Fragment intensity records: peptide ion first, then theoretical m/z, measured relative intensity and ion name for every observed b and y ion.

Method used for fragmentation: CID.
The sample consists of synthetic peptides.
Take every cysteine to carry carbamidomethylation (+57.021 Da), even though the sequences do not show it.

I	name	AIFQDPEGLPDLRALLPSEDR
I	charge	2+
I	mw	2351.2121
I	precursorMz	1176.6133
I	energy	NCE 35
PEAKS
> 585.336: 6 "y10^2"
> 603.273: 3 "y5"
> 776.428: 10 "y14^2"
> 858.399: 1 "b8"
> 889.476: 100 "y16^2"
> 900.479: 2 "y8"
> 971.483: 7 "b9"
> 1551.849: 1 "y14"
> 1636.869: 1 "b15"
> 1749.953: 2 "b16"

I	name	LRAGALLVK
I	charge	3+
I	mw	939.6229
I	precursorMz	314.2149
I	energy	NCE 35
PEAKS
> 180.136: 17 "y3^2"
> 236.678: 33 "y4^2"
> 246.181: 33 "y2"
> 291.690: 67 "b6^2"
> 348.232: 17 "b7^2"
> 359.265: 100 "y3"
> 469.288: 50 "b5"
> 472.349: 17 "y4"
> 582.372: 17 "b6"

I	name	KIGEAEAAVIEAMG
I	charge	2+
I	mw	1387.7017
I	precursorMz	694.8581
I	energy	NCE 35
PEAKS
> 207.080: 3 "y2"
> 278.117: 3 "y3"
> 407.159: 7 "y4"
> 428.250: 3 "b4"
> 435.240: 1 "b9^2"
> 491.782: 2 "b10^2"
> 499.287: 4 "b5"
> 520.244: 16 "y5"
> 556.303: 15 "b11^2"
> 591.822: 100 "b12^2"
> 619.312: 23 "y6"
> 628.330: 17 "b6"
> 657.342: 48 "b13^2"
> 699.367: 2 "b7"
> 761.386: 2 "y8"
> 770.404: 14 "b8"
> 869.473: 29 "b9"
> 961.466: 2 "y10"
> 982.557: 21 "b10"
> 1111.599: 12 "b11"
> 1147.530: 2 "y12"
> 1182.636: 26 "b12"

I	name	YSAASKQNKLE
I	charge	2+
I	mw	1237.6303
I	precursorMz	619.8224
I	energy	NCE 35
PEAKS
> 251.103: 19 "b2"
> 261.145: 2 "y2"
> 304.656: 5 "b6^2"
> 322.140: 15 "b3"
> 380.222: 2 "y6^2"
> 389.239: 5 "y3"
> 393.177: 15 "b4"
> 423.738: 4 "y7^2"
> 425.706: 1 "b8^2"
> 459.256: 15 "y8^2"
> 480.209: 7 "b5"
> 489.754: 3 "b9^2"
> 494.775: 74 "y9^2"
> 503.282: 3 "y4"
> 538.291: 60 "y10^2"
> 546.296: 100 "b10^2"
> 608.304: 8 "b6"
> 631.341: 16 "y5"
> 736.362: 2 "b7"
> 759.436: 23 "y6"
> 846.468: 47 "y7"
> 850.405: 23 "b8"
> 917.505: 24 "y8"
> 978.500: 6 "b9"
> 988.542: 16 "y9"
> 1075.574: 6 "y10"
> 1091.584: 5 "b10"

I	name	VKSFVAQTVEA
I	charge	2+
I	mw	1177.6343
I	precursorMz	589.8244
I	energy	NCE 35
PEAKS
> 219.098: 21 "y2"
> 315.203: 6 "b3"
> 316.692: 2 "b6^2"
> 318.166: 4 "y3"
> 419.214: 25 "y4"
> 431.245: 5 "b8^2"
> 462.271: 7 "b4"
> 480.779: 19 "b9^2"
> 540.290: 2 "y10^2"
> 545.301: 86 "b10^2"
> 547.272: 17 "y5"
> 561.340: 42 "b5"
> 618.309: 25 "y6"
> 632.377: 19 "b6"
> 717.378: 2 "y7"
> 760.435: 54 "b7"
> 861.483: 16 "b8"
> 864.446: 19 "y8"
> 960.551: 100 "b9"

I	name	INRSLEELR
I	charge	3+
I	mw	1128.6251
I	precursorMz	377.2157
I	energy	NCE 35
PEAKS
> 175.119: 10 "y1"
> 228.134: 4 "b2"
> 236.137: 2 "b4^2"
> 273.648: 3 "y4^2"
> 288.203: 18 "y2"
> 292.679: 11 "b5^2"
> 330.190: 2 "y5^2"
> 357.201: 10 "b6^2"
> 384.235: 3 "b3"
> 417.246: 34 "y3"
> 421.722: 4 "b7^2"
> 451.756: 22 "y7^2"
> 471.267: 12 "b4"
> 508.778: 100 "y8^2"
> 546.288: 40 "y4"
> 584.352: 10 "b5"
> 659.372: 1 "y5"
> 713.394: 2 "b6"